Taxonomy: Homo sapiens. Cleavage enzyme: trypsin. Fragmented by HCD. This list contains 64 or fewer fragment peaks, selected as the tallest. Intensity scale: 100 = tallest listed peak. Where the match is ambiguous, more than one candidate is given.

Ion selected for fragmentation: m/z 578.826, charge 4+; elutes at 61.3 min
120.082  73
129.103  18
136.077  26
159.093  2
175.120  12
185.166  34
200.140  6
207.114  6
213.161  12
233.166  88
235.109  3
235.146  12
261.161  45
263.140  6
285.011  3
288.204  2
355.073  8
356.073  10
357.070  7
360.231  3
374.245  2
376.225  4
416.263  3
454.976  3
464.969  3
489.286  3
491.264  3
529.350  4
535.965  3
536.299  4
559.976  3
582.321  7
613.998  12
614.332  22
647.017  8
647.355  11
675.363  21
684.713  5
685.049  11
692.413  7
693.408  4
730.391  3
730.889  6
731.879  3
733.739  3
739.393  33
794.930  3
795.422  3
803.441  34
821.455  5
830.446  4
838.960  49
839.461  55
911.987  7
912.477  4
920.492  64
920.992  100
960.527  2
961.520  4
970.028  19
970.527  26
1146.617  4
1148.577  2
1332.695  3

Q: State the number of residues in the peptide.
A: Its length is 17 residues.

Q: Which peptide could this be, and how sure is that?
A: LFLVYAKQWWREYLQIR
Match confidence: 0.99

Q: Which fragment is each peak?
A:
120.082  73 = immonium F
129.103  18 = ?
136.077  26 = immonium Y
159.093  2 = immonium W
175.120  12 = y1
185.166  34 = internal LV-CO
200.140  6 = internal AK
207.114  6 = internal YA-CO
213.161  12 = internal LV
233.166  88 = a2
235.109  3 = internal YA
235.146  12 = internal VY-CO
261.161  45 = b2
263.140  6 = internal VY
285.011  3 = ?
288.204  2 = y2
355.073  8 = ?
356.073  10 = ?
357.070  7 = ?
360.231  3 = internal FLV
374.245  2 = b3
376.225  4 = internal LVY
416.263  3 = y3
454.976  3 = ?
464.969  3 = ?
489.286  3 = y7 2+
491.264  3 = internal YAKQ
529.350  4 = y4
535.965  3 = y11 3+
536.299  4 = y11 3+ 13C
559.976  3 = ?
582.321  7 = y8 2+
613.998  12 = y13 3+
614.332  22 = y13 3+ 13C
647.017  8 = y14 3+
647.355  11 = y14 3+ 13C
675.363  21 = y9 2+
684.713  5 = y15 3+
685.049  11 = ?
692.413  7 = y5
693.408  4 = ?
730.391  3 = y10-H2O 2+
730.889  6 = y10-H2O 2+ 13C
731.879  3 = ?
733.739  3 = y16 3+
739.393  33 = y10 2+
794.930  3 = y11-NH3 2+
795.422  3 = ?
803.441  34 = y11 2+
821.455  5 = y6
830.446  4 = y12-NH3 2+
838.960  49 = y12 2+
839.461  55 = y12 2+ 13C
911.987  7 = y13-NH3 2+
912.477  4 = ?
920.492  64 = y13 2+
920.992  100 = y13 2+ 13C
960.527  2 = y7-NH3
961.520  4 = y14-NH3 2+
970.028  19 = y14 2+
970.527  26 = y14 2+ 13C
1146.617  4 = y8-NH3
1148.577  2 = ?
1332.695  3 = y9-NH3

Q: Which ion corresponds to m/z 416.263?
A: The peak at m/z 416.263 belongs to y3, i.e. the last 3 residues (QIR), charge 1+.

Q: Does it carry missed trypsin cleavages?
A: Total missed: 2 (after K7 and R11).

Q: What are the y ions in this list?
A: y1, y2, y3, y4, y5, y6, y7, y8, y9, y10, y11, y12, y13, y14, y15 and y16.

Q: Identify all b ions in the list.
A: b2 and b3.